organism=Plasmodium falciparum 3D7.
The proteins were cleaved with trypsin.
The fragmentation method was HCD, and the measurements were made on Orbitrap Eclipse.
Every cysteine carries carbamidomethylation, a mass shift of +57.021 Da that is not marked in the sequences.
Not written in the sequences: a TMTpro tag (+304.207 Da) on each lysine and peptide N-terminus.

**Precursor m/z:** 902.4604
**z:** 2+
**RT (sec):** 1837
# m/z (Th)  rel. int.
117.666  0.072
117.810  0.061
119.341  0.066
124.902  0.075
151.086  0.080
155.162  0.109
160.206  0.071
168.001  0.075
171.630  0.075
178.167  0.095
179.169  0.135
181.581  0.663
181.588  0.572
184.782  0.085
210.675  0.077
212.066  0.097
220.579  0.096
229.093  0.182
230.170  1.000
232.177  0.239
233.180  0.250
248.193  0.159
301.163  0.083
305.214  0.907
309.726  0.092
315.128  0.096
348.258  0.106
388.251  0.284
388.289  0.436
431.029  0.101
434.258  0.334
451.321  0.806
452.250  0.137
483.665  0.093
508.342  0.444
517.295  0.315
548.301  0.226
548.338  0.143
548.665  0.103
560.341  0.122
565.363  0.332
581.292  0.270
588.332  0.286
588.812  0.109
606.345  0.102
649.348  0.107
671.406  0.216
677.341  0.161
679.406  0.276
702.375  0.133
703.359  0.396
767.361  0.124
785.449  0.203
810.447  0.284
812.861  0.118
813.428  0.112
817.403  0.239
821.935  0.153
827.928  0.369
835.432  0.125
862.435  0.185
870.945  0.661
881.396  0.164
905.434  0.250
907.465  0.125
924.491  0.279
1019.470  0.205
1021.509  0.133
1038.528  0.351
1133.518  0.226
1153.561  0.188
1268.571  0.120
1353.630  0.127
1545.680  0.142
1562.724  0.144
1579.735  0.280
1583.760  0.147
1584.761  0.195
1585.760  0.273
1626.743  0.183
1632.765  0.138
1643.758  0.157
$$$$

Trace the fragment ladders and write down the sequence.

The 2+ precursor ion, m/z 902.4604, has neutral mass 1802.906 Da.

y ladder, starting at 19.018 for water plus a proton, read from the C-terminus:
y1 451.321: +432.303 = K(+304.21)
y2 508.342: +57.021 = G
y3 671.406: +163.064 = Y
y4 785.449: +114.043 = N
Between the last y ion and the whole peptide (MH+): 1018.46 = an unread stretch

b ions, from the N-terminus, starting at a proton (1.007):
b1 434.258: +433.251 = E with the terminal +304.21
b2 548.301: +114.043 = N
b3 677.341: +129.040 = E
b5 905.434: +228.093 = a gap that fits D + L/I, or E + V, or M + P, or N + N (order open)
b6 1019.470: +114.036 = N
b7 1133.518: +114.048 = N
Beyond the last b ion, up to the whole peptide (MH+, less water): 652.38 = an unread stretch

The steps fix ENE[gap 228.093]NNYGK, where a mass stands for residues that they leave open.

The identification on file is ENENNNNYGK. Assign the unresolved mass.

Gap 228.093 -> NN (228.086)
The whole peptide comes to 1802.904 Da, against 1802.906 measured.

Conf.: confident, 99%
Fragment ions: 451.321 y1, 508.342 y2, 671.406 y3, 785.449 y4, 434.258 b1, 548.301 b2, 677.341 b3, 905.434 b5, 1019.470 b6, 1133.518 b7, 1353.630 y9-NH3, 649.348 a3, 305.214 cleaved tag